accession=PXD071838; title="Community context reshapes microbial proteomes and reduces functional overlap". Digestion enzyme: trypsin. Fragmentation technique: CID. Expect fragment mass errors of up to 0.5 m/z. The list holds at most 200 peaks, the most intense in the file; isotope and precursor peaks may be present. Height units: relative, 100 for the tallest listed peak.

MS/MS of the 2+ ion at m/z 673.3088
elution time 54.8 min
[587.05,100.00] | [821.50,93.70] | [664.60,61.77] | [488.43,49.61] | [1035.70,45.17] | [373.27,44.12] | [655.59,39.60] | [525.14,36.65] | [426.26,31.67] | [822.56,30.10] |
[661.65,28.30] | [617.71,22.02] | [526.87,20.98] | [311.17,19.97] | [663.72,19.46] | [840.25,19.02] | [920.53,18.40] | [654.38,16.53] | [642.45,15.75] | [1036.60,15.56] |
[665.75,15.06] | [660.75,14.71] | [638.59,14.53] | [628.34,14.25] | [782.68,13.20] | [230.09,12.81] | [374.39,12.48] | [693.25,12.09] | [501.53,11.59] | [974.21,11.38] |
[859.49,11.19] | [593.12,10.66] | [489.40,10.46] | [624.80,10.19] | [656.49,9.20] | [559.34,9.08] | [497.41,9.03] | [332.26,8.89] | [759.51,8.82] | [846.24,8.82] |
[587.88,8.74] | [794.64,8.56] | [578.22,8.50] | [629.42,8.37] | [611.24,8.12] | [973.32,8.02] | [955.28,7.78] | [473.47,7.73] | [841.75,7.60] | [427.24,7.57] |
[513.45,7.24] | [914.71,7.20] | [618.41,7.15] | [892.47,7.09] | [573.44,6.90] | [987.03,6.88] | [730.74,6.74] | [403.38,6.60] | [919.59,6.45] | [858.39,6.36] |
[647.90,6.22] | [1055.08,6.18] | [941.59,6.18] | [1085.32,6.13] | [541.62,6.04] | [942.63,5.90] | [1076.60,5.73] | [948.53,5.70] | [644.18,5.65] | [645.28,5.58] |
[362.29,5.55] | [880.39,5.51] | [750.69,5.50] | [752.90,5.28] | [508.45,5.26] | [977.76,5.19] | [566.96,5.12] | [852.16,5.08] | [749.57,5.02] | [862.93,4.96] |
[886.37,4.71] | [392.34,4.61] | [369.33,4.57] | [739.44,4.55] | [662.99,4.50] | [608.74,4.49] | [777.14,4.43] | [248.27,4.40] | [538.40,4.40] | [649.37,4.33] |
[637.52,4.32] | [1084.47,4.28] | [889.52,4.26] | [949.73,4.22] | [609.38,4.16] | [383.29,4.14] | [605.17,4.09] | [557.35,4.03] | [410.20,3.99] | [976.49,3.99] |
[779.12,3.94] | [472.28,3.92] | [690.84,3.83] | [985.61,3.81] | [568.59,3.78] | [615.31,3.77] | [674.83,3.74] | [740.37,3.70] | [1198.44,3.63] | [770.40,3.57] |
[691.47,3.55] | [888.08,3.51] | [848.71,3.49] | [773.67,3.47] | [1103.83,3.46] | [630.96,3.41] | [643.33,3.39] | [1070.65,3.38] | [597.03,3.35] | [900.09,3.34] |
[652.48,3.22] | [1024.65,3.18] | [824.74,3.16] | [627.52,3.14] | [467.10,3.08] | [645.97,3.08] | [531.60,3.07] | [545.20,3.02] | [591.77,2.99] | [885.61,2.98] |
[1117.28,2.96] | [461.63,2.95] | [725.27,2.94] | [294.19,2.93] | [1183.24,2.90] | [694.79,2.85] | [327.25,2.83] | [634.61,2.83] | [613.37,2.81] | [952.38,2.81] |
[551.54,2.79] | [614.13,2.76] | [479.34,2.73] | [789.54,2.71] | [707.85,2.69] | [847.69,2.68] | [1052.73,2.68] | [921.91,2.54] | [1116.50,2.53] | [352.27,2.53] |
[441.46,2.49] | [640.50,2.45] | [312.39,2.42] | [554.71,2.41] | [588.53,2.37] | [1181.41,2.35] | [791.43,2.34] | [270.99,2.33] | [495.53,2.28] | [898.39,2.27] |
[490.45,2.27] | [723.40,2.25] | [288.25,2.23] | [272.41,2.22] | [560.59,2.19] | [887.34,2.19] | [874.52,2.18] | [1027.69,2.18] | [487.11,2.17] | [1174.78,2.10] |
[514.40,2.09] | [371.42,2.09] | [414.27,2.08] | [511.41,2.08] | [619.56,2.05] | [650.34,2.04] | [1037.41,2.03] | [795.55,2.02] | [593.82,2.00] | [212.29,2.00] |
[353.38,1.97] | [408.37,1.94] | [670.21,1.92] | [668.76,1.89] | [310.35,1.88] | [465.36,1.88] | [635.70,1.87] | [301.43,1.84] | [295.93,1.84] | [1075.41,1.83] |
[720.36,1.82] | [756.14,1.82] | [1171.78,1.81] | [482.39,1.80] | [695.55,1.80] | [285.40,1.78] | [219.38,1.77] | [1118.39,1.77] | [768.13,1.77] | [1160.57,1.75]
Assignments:
b(2): 311.17
y(3): 373.27
y(3) M+1: 374.39
b(3): 426.26
b(3) M+1: 427.24
y(4): 488.43
y(4) M+1: 489.40
a(4): 497.41
b(4): 525.14
y(5): 587.05
y(5) M+1: 587.88
b(5)-H2O: 654.38
p-H2O 2+: 664.60
b(6): 759.51
y(7): 821.50
y(7) M+1: 822.56
b(7): 858.39
y(8): 920.53
b(8): 973.32
y(9): 1035.70
y(9) M+1: 1036.60
Proposed peptide: YM(ox)DVFSVDPTR
Est. probability: 99%
Other candidates: none
Mods: oxidation on M2 | Elemental formula: C59H88N14O20S | Intensity explained: 41% | Organism: Butyrivibrio fibrisolvens | Precursor neutral mass: 1344.603 Da